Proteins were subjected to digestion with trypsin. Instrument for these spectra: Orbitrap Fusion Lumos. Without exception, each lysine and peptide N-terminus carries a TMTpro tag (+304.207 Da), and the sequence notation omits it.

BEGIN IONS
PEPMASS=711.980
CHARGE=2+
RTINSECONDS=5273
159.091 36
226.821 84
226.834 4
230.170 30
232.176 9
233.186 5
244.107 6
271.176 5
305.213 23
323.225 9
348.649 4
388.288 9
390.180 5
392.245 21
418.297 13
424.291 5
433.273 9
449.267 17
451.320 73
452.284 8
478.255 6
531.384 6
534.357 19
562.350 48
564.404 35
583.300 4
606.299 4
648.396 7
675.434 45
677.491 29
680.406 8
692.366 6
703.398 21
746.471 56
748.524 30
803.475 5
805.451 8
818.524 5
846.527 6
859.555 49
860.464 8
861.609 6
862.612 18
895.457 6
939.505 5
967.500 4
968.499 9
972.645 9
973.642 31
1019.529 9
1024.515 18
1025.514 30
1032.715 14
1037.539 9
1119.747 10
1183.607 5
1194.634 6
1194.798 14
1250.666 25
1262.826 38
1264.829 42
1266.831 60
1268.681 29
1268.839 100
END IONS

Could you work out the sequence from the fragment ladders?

The neutral mass is 1421.945 Da for the 2+ precursor at m/z 711.980.

y fragments, read from the C-terminus, starting with one water and one proton (19.018):
y1 451.320: +432.302 = K(+304.21)
y2 564.404: +113.084 = L/I
y3 677.491: +113.087 = L/I
y4 748.524: +71.033 = A
y5 861.609: +113.085 = L/I
Last y ion to whole peptide (MH+): 561.34 = a gap that fits R + T, after taking off the terminal +304.21 (order open)

For the b series, read from the N-terminus and start from a proton (1.007):
b1 392.245: +391.238 = S with the terminal +304.21
b2 449.267: +57.022 = G
b3 562.350: +113.083 = L/I
b4 675.434: +113.084 = L/I
b5 746.471: +71.037 = A
b6 859.555: +113.084 = L/I
b7 972.645: +113.090 = L/I
How far from the last b ion to MH+ minus water? 432.30 = K(+304.21)

The matched peptide is SGILALLK, calculated mass 1421.947 Da. The mass differences alone cannot distinguish L from I.

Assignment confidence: 0.99
Identified fragments: 451.32 y1+ | 564.40 y2+ | 677.49 y3+ | 748.52 y4+ | 861.61 y5+ | 392.25 b1+ | 449.27 b2+ | 562.35 b3+ | 675.43 b4+ | 746.47 b5+ | 859.56 b6+ | 972.65 b7+ | 534.36 a3+ | 305.21 tag ion